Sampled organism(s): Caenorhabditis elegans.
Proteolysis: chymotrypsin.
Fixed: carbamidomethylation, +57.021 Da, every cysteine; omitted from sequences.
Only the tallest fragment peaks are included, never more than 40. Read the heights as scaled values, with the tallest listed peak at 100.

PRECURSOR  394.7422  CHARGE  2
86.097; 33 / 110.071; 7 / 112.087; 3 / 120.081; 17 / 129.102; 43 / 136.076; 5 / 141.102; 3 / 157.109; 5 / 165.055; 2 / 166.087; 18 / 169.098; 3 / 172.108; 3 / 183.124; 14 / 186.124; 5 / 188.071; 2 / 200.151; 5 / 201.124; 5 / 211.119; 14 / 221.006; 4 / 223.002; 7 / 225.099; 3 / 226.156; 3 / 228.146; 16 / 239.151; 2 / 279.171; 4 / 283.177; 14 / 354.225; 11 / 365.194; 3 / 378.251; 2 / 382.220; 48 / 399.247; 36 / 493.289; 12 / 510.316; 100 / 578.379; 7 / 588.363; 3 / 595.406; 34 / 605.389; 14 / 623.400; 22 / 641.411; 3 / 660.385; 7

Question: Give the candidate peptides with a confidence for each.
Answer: RAPGKIF 98%

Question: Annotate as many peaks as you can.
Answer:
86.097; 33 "Imm-L/I" / 110.071; 7 "?" / 112.087; 3 "Imm-R-17" / 120.081; 17 "Imm-F" / 129.102; 43 "?" / 136.076; 5 "?" / 141.102; 3 "internal AP-28" / 157.109; 5 "?" / 165.055; 2 "?" / 166.087; 18 "y1" / 169.098; 3 "internal AP" / 172.108; 3 "?" / 183.124; 14 "?" / 186.124; 5 "internal GK" / 188.071; 2 "?" / 200.151; 5 "a2" / 201.124; 5 "?" / 211.119; 14 "b2-17" / 221.006; 4 "?" / 223.002; 7 "?" / 225.099; 3 "?" / 226.156; 3 "?" / 228.146; 16 "b2" / 239.151; 2 "?" / 279.171; 4 "y2" / 283.177; 14 "internal PGK" / 354.225; 11 "a4" / 365.194; 3 "b4-17" / 378.251; 2 "?" / 382.220; 48 "b4" / 399.247; 36 "?" / 493.289; 12 "b5-17" / 510.316; 100 "b5" / 578.379; 7 "?" / 588.363; 3 "?" / 595.406; 34 "a6" / 605.389; 14 "b6-18" / 623.400; 22 "b6" / 641.411; 3 "?" / 660.385; 7 "?"

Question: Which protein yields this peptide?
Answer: Large ribosomal subunit protein uL13 (rpl-13A, Q27389), residues 75 to 81.

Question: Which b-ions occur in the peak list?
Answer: b2, b4, b5 and b6.